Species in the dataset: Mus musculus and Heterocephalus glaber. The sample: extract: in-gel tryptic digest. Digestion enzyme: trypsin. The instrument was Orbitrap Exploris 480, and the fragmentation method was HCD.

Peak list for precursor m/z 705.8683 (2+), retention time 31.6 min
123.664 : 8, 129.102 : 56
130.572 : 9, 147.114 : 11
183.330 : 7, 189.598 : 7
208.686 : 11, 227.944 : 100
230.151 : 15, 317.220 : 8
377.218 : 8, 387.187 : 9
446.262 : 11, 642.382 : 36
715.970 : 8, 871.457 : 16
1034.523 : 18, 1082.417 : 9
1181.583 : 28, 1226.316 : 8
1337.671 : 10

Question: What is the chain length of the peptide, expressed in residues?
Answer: It has 12 residues.

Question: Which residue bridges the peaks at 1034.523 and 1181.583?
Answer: That is a gap of 147.060, so it matches phenylalanine (F) (residue mass 147.068).

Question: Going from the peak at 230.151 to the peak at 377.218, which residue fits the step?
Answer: The gap amounts to 147.067; the matching residue is phenylalanine (F) at residue mass 147.068.

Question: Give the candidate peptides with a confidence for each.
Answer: TKFYNDPVEAVK - very high

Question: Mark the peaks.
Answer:
129.102	y1-H2O+
147.114	y1+
230.151	b2+
317.220	y3+
377.218	b3+
446.262	y4+
642.382	y6+
871.457	y8+
1034.523	y9+
1181.583	y10+

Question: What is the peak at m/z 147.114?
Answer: The ion y1+ gives the peak at m/z 147.114; it corresponds to the last residue (K), charge 1+.

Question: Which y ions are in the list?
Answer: y1, y3, y4, y6, y8, y9 and y10.

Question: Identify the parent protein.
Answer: Succinyl-CoA:3-ketoacid-coenzyme A transferase (GW7_19761, G5C4R0, Heterocephalus glaber), residues 62 to 73; it is shared, with other genes numbering 1.

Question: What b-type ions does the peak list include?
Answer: b2 and b3.